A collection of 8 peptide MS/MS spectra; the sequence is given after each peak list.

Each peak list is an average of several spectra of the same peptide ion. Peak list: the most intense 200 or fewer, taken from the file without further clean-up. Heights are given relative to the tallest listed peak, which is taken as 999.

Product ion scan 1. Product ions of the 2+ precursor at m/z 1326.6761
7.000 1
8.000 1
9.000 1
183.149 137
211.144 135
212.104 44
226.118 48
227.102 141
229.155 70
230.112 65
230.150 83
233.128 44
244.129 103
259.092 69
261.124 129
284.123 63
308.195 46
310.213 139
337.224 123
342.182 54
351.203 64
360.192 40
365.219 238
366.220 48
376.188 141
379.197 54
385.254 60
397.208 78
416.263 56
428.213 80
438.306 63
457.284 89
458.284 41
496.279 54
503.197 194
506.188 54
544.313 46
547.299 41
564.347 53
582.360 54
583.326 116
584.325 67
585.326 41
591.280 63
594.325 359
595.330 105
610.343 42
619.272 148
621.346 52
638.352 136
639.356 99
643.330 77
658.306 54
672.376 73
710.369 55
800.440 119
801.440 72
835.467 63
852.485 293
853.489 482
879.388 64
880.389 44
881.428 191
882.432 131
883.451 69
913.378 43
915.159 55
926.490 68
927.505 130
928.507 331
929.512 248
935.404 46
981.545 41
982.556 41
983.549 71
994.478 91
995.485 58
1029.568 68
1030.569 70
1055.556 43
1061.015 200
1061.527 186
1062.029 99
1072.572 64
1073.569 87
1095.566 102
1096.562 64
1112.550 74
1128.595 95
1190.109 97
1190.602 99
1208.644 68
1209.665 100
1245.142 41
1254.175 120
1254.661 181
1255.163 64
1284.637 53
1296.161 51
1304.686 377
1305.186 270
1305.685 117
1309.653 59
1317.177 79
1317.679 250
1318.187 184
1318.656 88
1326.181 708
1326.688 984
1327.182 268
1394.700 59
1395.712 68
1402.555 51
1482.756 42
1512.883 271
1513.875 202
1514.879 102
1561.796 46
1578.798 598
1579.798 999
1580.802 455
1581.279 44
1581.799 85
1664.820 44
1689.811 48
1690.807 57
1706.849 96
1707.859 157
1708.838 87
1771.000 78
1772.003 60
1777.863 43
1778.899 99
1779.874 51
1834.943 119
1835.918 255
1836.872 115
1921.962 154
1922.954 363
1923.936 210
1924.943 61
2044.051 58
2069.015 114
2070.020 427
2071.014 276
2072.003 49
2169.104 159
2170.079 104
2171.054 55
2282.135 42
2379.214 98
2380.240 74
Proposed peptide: TKPIVF[Nitro]SGAQPSGELTIGNYMGALR - near certain, 99%
Bond coverage: 13 of 24
Stretches of unproven order: T1-K2, P3-F6, P11-S12, G13-E14, T16-I17, G18-N19, G22-R25
Labelled peaks:
416.263,y4
547.299,y5
710.369,y6
881.428,y8
1095.566,y10
1208.644,y11
1394.700,y13
1578.798,y15
1706.849,y16
1777.863,y17
1834.943,y18
1921.962,y19
230.150,b2
1561.796,y15-NH3
1689.811,y16-NH3
800.440,b7-H2O
928.507,b9-H2O
1317.679,parent-H2O^2
1326.688,parent^2
801.440,b7-H2O iso1
882.432,y8 iso1
929.512,b9-H2O iso1
1096.562,y10 iso1
1209.665,y11 iso1
1318.187,parent-H2O^2 iso1
1327.182,parent^2 iso1
1395.712,y13 iso1
1579.798,y15 iso1
1580.802,y15 iso2
1581.799,y15 iso3
1690.807,y16-NH3 iso1
1707.859,y16 iso1
1708.838,y16 iso2
1835.918,y18 iso1

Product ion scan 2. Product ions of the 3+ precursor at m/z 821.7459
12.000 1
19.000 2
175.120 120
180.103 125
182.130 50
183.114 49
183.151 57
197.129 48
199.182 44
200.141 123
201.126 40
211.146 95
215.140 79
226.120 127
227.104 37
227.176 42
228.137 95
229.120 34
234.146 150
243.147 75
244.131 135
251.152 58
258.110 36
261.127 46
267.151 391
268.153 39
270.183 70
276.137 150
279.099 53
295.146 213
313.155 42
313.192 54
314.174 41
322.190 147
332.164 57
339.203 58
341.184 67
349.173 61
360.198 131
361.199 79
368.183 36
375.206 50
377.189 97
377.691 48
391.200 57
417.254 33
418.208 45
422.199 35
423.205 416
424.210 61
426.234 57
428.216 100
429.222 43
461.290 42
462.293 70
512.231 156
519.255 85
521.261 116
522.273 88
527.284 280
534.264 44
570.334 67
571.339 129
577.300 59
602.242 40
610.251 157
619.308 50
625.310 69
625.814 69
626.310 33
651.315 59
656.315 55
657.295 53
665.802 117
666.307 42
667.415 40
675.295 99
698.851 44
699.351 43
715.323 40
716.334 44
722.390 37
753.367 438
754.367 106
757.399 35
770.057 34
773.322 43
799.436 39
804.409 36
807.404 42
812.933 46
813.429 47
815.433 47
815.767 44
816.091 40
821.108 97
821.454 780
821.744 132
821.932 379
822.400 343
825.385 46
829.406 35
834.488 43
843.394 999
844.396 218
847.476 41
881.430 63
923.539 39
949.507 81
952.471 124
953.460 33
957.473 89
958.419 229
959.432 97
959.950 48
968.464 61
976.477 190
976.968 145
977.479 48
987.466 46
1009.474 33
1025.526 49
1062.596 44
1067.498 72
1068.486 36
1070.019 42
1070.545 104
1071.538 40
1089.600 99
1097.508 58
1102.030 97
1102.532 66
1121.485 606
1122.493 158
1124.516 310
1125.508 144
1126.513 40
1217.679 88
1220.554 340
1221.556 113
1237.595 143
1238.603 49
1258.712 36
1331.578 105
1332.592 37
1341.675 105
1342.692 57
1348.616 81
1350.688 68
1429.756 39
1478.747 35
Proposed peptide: [Carbamyl]-ILNKPMNMQLLGDAQPHTGGER - very likely, 85%; or ILNK[Carbamyl]PMNMQLLGDAQPHTGGER - long shot, 15%
The site of the modification is ambiguous.
Bond coverage: 14 of 21
Stretches of unproven order: I1-L2, N3-K4, P5-M8, G19-E21
Labelled peaks for the first candidate:
175.120,y1
418.208,y4
519.255,y5
656.315,y6
753.367,y7
377.189,y7^2
881.430,y8
952.471,y9
1067.498,y10
1124.516,y11
1237.595,y12
619.308,y12^2
1350.688,y13
1478.747,y14
976.477,y18^2
270.183,b2
368.183,y7-H2O^2
1220.554,y12-NH3
968.464,b8-NH3
816.091,parent-NH3^3
821.744,parent^3
602.242,int(PMNMQ)
715.323,int(PMNMQL)
377.691,y7^2 iso1
754.367,y7 iso1
953.460,y9 iso1
976.968,y18^2 iso1
977.479,y18^2 iso2
1068.486,y10 iso1
1125.508,y11 iso1
1126.513,y11 iso2
1221.556,y12-NH3 iso1
1238.603,y12 iso1

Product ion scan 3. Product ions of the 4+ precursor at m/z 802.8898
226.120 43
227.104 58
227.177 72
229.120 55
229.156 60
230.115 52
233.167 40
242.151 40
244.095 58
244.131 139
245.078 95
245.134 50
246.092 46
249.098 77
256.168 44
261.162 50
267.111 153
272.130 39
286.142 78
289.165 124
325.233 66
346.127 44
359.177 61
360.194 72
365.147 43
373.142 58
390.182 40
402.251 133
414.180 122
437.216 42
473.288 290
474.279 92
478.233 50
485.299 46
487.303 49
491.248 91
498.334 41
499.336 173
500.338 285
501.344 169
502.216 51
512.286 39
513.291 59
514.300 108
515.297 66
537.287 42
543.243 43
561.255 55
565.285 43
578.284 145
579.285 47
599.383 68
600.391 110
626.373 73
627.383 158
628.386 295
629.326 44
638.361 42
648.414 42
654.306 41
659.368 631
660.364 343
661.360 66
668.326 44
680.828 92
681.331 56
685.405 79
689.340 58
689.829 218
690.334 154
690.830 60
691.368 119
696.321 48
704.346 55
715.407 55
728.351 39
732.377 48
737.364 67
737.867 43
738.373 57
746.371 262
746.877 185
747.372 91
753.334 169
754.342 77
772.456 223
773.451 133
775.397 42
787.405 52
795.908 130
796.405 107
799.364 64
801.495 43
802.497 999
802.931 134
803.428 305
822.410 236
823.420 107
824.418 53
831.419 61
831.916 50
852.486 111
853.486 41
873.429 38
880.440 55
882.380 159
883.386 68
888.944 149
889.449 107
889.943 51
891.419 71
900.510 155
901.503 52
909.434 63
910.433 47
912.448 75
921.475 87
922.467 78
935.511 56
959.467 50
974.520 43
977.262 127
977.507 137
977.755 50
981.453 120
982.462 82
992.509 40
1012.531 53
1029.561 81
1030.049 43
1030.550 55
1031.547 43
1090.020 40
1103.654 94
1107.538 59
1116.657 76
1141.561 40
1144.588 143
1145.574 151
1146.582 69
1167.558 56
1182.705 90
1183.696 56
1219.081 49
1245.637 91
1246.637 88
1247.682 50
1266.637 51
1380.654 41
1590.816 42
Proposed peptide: EHFFGKYPETAALVADWTDEQ[Deamidated]IWALNR - near certain, 99%
Bond coverage: 18 of 26
Stretches of unproven order: E1-H2, G5-K6, P8-A11, L13-V14, W17-T18, N26-R27
Labelled peaks:
289.165,y2
402.251,y3
473.288,y4
659.368,y5
772.456,y6
901.503,y7
1145.574,y9
267.111,b2
414.180,b3
561.255,b4
746.371,b6
909.434,b7
654.306,b11^2
689.829,b12^2
1590.816,b14
795.908,b14^2
831.419,b15^2
888.944,b16^2
1090.020,b19^2
1219.081,b21^2
1012.531,y8-H2O
1141.561,y20-H2O^2
249.098,b2-H2O
543.243,b4-H2O
728.351,b6-H2O
891.419,b7-H2O
680.828,b12-H2O^2
737.364,b13-H2O^2
787.405,b14-NH3^2
822.410,b15-H2O^2
880.440,b16-NH3^2
226.120,int(TAA-H2O)
244.131,int(TAA)
256.168,int(AAL)
286.142,int(VAD)
346.127,int(TDE)
245.134,int(TAA) iso1
660.364,y5 iso1
661.360,y5 iso2
681.331,b12-H2O^2 iso1
690.334,b12^2 iso1
690.830,b12^2 iso2
737.867,b13-H2O^2 iso1
738.373,b13-H2O^2 iso2
747.372,b6 iso1
773.451,y6 iso1
796.405,b14^2 iso1
831.916,b15^2 iso1
889.449,b16^2 iso1
889.943,b16^2 iso2
910.433,b7 iso1
1146.582,y9 iso1

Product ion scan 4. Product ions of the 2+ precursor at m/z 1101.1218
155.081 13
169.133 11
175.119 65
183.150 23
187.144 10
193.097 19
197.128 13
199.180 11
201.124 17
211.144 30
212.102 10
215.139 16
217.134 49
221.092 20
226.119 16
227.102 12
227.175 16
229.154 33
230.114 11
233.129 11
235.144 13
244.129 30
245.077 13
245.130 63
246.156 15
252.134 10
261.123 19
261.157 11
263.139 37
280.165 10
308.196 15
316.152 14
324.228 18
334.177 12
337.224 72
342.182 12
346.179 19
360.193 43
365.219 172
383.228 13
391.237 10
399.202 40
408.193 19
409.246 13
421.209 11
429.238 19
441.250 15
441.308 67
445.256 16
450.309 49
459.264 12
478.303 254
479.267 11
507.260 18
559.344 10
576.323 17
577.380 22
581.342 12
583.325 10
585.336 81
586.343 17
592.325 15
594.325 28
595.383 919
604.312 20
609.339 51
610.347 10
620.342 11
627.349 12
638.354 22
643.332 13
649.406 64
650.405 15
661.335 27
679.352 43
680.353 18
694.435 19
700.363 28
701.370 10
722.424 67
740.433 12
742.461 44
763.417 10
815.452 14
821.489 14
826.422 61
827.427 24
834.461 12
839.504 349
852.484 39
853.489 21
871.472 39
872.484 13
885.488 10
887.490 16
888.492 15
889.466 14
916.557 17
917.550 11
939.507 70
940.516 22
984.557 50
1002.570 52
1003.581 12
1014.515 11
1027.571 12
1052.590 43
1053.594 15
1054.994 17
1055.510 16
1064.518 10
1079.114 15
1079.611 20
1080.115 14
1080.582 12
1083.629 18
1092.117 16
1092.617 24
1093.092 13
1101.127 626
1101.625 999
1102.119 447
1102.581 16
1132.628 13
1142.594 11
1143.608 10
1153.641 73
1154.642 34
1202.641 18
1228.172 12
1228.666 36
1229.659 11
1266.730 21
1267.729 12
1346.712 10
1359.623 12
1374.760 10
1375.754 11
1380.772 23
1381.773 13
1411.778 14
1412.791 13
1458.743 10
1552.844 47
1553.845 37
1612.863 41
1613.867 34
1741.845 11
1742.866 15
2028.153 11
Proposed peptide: LMTLLPQLLEREDFTLLR - very likely, 90%
Bond coverage: 6 of 17
Stretches of unproven order: L1-M2, P6-D13, F14-L17
Labelled peaks:
175.119,y1
649.406,y5
815.452,y13^2
245.130,b2
346.179,b3
459.264,b4
1552.844,b13
1612.863,y13-NH3
441.250,b4-H2O
217.134,a2
1092.117,parent-H2O^2
1092.617,parent-NH3^2
1101.127,parent^2
650.405,y5 iso1
1101.625,parent^2 iso1
1102.119,parent^2 iso2
1553.845,b13 iso1
1613.867,y13-NH3 iso1

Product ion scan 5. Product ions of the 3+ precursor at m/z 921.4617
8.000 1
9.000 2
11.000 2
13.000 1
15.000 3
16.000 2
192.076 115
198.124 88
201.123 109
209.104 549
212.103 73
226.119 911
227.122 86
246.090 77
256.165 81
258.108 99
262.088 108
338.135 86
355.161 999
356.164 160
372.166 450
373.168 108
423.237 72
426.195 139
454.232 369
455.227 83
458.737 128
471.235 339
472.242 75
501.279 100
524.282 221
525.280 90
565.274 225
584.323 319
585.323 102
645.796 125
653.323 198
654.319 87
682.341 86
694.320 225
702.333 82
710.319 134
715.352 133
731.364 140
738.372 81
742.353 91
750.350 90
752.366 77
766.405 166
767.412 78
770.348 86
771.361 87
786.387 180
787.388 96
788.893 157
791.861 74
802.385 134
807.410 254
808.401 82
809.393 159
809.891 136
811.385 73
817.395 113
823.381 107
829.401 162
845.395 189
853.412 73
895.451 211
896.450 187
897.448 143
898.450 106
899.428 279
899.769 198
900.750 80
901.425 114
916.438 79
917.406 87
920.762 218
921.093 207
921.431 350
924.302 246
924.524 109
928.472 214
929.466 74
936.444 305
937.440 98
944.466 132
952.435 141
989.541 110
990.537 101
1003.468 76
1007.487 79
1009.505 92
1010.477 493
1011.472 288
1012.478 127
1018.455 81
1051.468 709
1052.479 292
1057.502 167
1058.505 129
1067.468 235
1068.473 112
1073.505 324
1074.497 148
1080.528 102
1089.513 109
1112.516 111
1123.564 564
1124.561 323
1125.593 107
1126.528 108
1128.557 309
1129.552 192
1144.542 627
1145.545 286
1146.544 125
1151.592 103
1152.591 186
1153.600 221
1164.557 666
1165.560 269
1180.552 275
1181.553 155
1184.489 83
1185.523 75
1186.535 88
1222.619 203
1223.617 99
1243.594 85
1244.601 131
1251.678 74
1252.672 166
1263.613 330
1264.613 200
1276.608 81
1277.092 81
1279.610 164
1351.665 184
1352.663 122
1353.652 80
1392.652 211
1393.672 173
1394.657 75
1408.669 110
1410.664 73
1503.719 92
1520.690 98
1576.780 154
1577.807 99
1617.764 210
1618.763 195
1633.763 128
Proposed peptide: AHYVLM[Oxidation]NVEA[Trimethyl]PQEVIDELETTFR - near certain, 99%
Bond coverage: 17 of 22
Stretches of unproven order: A1-H2, M6-N7, P11-Q12, T21-R23
Labelled peaks:
423.237,y3
524.282,y4
653.323,y5
766.405,y6
895.451,y7
1010.477,y8
1123.564,y9
1222.619,y10
1351.665,y11
1576.780,y13
788.893,y13^2
209.104,b2
372.166,b3
471.235,b4
584.323,b5
845.395,b7
944.466,b8
1073.505,b9
1009.505,b9-CH4SO
817.395,a7
355.161,int(PQE)
454.232,int(PQEV)
682.341,int(PQEVID)
356.164,int(PQE) iso1
373.168,b3 iso1
472.242,b4 iso1
525.280,y4 iso1
585.323,b5 iso1
654.319,y5 iso1
767.412,y6 iso1
896.450,y7 iso1
897.448,y7 iso2
898.450,y7 iso3
1011.472,y8 iso1
1012.478,y8 iso2
1074.497,b9 iso1
1124.561,y9 iso1
1223.617,y10 iso1
1352.663,y11 iso1
1353.652,y11 iso2
1577.807,y13 iso1

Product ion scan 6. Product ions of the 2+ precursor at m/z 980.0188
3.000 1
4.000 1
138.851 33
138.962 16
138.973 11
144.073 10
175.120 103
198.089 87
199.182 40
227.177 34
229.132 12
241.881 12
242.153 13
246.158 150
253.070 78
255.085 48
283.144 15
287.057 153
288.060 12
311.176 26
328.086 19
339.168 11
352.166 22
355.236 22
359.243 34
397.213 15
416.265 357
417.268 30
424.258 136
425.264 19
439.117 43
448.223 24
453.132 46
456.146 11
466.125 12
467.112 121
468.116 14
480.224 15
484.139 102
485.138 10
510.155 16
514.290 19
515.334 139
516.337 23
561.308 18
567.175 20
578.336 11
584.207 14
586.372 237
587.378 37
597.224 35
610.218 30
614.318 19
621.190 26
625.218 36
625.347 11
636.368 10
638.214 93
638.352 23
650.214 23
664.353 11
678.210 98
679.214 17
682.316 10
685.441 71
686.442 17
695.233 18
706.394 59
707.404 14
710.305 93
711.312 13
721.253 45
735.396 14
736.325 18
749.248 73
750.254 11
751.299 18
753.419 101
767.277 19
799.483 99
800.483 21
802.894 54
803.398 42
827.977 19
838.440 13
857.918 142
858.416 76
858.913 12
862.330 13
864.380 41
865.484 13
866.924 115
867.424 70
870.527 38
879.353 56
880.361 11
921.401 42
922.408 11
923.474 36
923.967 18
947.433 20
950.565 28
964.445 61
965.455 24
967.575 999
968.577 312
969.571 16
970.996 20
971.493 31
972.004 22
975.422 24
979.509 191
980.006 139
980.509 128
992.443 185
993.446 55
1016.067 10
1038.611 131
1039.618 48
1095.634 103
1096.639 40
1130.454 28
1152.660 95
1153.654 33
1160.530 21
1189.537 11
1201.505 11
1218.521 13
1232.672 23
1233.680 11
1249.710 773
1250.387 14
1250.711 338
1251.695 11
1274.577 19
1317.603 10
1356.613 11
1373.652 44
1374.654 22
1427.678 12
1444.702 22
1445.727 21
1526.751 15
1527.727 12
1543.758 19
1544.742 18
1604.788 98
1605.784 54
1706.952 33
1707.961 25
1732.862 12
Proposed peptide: [Biotin]-LLPC[Carbamidomethyl]PGGAPANVAVGIAR - near certain, 99%
Bond coverage: 14 of 17
Stretches of unproven order: L1-C4
Labelled peaks:
175.120,y1
246.158,y2
359.243,y3
416.265,y4
515.334,y5
586.372,y6
685.441,y7
799.483,y8
870.527,y9
967.575,y10
1038.611,y11
1095.634,y12
1152.660,y13
1249.710,y14
1444.702,b13
229.132,y2-NH3
1232.672,y14-NH3
1427.678,b13-NH3
1526.751,b14-NH3
242.153,int(GIA)
283.144,int(PAN)
417.268,y4 iso1
516.337,y5 iso1
587.378,y6 iso1
686.442,y7 iso1
800.483,y8 iso1
968.577,y10 iso1
969.571,y10 iso2
1039.618,y11 iso1
1096.639,y12 iso1
1153.654,y13 iso1
1233.680,y14-NH3 iso1
1250.711,y14 iso1
1251.695,y14 iso2
1445.727,b13 iso1

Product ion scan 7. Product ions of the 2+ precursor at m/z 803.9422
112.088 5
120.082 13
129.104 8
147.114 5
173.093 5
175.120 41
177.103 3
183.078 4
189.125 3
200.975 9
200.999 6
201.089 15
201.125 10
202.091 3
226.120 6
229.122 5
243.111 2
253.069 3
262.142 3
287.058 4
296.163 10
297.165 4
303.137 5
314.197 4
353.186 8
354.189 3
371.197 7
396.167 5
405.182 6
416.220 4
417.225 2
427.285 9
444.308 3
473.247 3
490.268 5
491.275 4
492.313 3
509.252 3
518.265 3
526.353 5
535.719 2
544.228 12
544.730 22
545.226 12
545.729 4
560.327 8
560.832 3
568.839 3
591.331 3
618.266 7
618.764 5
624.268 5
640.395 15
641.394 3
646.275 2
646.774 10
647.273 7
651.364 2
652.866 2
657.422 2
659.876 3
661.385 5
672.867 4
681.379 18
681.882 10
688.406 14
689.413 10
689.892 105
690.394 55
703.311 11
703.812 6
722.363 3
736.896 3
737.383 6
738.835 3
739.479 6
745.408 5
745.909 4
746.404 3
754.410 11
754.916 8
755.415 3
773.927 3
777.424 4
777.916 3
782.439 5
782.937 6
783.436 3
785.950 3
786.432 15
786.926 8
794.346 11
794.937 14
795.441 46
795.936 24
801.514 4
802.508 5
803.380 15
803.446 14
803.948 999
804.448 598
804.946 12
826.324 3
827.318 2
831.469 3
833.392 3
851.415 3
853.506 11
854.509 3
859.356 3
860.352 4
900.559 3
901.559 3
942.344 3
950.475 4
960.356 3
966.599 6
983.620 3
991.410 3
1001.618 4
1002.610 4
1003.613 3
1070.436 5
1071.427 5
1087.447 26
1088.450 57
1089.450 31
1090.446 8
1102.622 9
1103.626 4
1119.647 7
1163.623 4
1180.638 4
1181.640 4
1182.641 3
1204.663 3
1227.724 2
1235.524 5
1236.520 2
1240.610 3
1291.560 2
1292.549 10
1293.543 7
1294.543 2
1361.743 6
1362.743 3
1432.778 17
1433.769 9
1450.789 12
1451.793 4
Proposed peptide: VEG[Oxidation]GQHLNVNVLRR - near certain, 99%
Bond coverage: 7 of 13
Stretches of unproven order: G3-H6, L7-N8, N10-V11, L12-R13
Labelled peaks:
175.120,y1
444.308,y3
657.422,y5
983.620,y8
492.313,y8^2
689.892,y12^2
754.410,y13^2
229.122,b2
851.415,b8
950.475,b9
1432.778,b13
314.197,y2-NH3
427.285,y3-NH3
526.353,y4-NH3
640.395,y5-NH3
853.506,y7-NH3
966.599,y8-NH3
1361.743,y12-NH3
681.379,y12-NH3^2
745.408,y13-H2O^2
833.392,b8-H2O
201.125,a2
794.937,parent-H2O^2
795.441,parent-NH3^2
803.948,parent^2
396.167,int(G[Oxidation]GQH)
112.088,immonium R-NH3
641.394,y5-NH3 iso1
681.882,y12-NH3^2 iso1
690.394,y12^2 iso1
745.909,y13-H2O^2 iso1
746.404,y13-H2O^2 iso2
754.916,y13^2 iso1
755.415,y13^2 iso2
795.936,parent-NH3^2 iso1
804.448,parent^2 iso1
804.946,parent^2 iso2
854.509,y7-NH3 iso1
1362.743,y12-NH3 iso1
1433.769,b13 iso1

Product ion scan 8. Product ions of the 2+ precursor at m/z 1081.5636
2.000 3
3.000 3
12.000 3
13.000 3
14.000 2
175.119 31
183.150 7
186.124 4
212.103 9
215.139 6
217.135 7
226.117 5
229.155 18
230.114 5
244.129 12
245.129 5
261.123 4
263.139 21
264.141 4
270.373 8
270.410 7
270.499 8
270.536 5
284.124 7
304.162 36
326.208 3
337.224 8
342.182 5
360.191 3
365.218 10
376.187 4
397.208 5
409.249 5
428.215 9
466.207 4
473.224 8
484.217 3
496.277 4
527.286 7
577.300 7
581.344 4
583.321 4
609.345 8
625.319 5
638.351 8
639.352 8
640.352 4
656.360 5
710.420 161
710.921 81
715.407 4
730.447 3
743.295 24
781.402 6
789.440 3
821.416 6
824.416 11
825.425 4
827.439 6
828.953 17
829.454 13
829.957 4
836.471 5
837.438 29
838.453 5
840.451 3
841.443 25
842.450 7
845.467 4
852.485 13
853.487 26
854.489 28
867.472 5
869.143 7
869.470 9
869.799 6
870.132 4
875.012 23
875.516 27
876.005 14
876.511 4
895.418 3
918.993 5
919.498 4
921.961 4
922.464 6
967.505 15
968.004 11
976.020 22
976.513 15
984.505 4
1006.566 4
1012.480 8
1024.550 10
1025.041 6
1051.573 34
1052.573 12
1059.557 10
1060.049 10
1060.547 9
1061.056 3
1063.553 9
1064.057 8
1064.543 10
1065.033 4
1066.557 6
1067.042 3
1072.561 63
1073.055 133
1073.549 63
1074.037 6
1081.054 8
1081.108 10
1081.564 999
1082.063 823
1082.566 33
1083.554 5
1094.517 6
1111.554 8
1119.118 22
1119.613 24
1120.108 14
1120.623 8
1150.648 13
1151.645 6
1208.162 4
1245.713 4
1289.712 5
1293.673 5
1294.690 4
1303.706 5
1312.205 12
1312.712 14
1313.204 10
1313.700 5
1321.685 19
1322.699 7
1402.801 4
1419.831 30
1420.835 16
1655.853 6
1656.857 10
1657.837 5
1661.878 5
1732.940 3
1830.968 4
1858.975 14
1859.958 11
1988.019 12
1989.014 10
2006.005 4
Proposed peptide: NPNSAGSDIRVPLPPLTEER - very likely, 90%
Bond coverage: 10 of 19
Stretches of unproven order: S4-A5, G6-D8, I9-R10, P12-L13, P14-E18
Labelled peaks:
175.119,y1
304.162,y2
841.443,y7
1051.573,y9
1150.648,y10
1419.831,y12
710.420,y12^2
918.993,y17^2
976.020,y18^2
1024.550,y19^2
212.103,b2
484.217,b5
743.295,b8
1012.480,b10
1111.554,b11
1321.685,b13
1858.975,b18
1988.019,b19
824.416,y7-NH3
1289.712,y11-NH3
1402.801,y12-NH3
1661.878,y15-NH3
1732.940,y16-NH3
967.505,y18-NH3^2
466.207,b5-H2O
1094.517,b11-NH3
1083.554,a11
1830.968,a18
1072.561,parent-H2O^2
1073.055,parent-NH3^2
1081.564,parent^2
215.139,int(LT)
409.249,int(PPLT)
473.224,int(LTEE)
710.921,y12^2 iso1
825.425,y7-NH3 iso1
842.450,y7 iso1
919.498,y17^2 iso1
968.004,y18-NH3^2 iso1
976.513,y18^2 iso1
1025.041,y19^2 iso1
1052.573,y9 iso1
1073.549,parent-NH3^2 iso1
1074.037,parent-NH3^2 iso2
1082.063,parent^2 iso1
1082.566,parent^2 iso2
1151.645,y10 iso1
1322.699,b13 iso1
1420.835,y12 iso1
1859.958,b18 iso1
1989.014,b19 iso1

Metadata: Material from Escherichia coli was analysed. The method of fragmentation was HCD.